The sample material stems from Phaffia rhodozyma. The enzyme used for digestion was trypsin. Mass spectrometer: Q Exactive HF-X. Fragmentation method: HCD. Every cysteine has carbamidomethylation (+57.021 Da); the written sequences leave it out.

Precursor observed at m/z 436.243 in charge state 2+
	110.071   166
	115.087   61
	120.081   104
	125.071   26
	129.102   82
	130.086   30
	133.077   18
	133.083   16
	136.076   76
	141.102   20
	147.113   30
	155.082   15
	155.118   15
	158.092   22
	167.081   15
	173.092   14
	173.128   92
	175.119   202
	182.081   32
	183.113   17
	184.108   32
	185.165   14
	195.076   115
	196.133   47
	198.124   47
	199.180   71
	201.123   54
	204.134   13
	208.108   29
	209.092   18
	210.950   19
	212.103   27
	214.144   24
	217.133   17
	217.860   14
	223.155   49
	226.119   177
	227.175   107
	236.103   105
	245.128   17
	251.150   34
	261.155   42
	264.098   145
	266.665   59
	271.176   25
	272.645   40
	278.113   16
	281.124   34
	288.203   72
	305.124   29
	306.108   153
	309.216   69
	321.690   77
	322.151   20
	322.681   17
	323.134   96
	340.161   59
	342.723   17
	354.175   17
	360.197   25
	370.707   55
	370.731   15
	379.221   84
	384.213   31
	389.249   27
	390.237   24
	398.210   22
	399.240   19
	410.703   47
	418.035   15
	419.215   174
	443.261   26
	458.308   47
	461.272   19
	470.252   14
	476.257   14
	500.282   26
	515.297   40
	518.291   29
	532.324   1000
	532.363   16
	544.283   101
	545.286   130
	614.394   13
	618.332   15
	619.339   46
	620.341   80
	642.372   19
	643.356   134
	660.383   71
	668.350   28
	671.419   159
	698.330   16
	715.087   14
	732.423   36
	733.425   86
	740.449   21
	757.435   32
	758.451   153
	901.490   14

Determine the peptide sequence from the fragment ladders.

The precursor is at m/z 436.243, its charge is 2+, and its neutral mass is 870.471 Da.

y ions, from the C-terminus, starting at water plus a proton (19.018):
y1 175.119: +156.101 = R
y2 288.203: +113.084 = L/I
y4 532.324: +244.121 = perhaps F + P, or L/I + M (order unknown)
y5 660.383: +128.059 = Q
y6 757.435: +97.052 = P
What remains between the final y ion and the whole peptide (MH+)? 114.04 = N

The b series is read from the N-terminus and starts from a proton (1.007):
b2 212.103: +211.096 = perhaps N + P (order unknown)
b3 340.161: +128.058 = Q

Sequence with mass gaps: NPQ[244.121 Da]LR. L = Leu or Ile.

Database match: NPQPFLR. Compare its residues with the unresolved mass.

244.121: PF, 244.121 by calculation
The peptide's calculated mass is 870.471 Da.

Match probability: 99%
Explained peaks: [(120.081, "Imm-F"), (158.092, "y1-NH3"), (175.119, "y1"), (184.108, "a2"), (195.076, "b2-NH3"), (212.103, "b2"), (266.665, "y4++"), (271.176, "y2-NH3"), (288.203, "y2"), (322.151, "b3-H2O"), (323.134, "b3-NH3"), (340.161, "b3"), (370.707, "y6-NH3++"), (379.221, "y6++"), (515.297, "y4-NH3"), (532.324, "y4"), (643.356, "y5-NH3"), (660.383, "y5"), (757.435, "y6")]